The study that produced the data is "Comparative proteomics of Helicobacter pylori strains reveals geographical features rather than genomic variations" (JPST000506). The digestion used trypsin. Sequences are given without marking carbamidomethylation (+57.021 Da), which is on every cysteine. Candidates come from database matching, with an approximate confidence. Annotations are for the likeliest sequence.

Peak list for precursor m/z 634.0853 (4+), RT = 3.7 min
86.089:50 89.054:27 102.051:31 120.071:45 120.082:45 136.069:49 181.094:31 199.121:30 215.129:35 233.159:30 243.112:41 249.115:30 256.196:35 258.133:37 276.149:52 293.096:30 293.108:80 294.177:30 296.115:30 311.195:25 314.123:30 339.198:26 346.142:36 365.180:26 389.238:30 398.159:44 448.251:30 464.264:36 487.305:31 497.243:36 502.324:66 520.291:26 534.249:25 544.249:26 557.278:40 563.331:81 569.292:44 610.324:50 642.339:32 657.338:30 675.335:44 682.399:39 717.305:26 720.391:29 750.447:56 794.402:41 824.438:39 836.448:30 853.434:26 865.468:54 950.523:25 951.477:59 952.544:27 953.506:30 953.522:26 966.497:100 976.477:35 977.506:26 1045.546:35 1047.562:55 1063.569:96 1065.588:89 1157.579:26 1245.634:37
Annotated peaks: 389.238 (y3 +LEK), 502.324 (y4 +L), 750.447 (y6 +TF), 865.468 (y7 +D), 966.497 (y8 +T), 1063.569 (y9 +P), 464.264 (b5), 563.331 (b6 +V), 824.438 (b8 +FN), 1065.588 (b10 +QI), 1045.546 (y9-18), 977.506 (y16-17^2+), 276.149 (b3-18), 1047.562 (b10-18), 675.335 (int(PTDTFL)), 120.082 (F immonium)
Best match: VGHLGVFNQIYEIPTDTFLLEK
Probability correct: 90%
Modifications: none; Formula: C119H181N27O34; Calculated monoisotopic mass: 2532.3264 Da; Mass error: -5.7 ppm; Share of listed intensity explained: 35%; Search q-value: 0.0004; Source protein: Bifunctional NAD(P)H-hydrate repair enzyme Nnr (nnr, P56176); Position in protein: 196-217; Taxon: Helicobacter pylori; Measured neutral mass: 2532.312 Da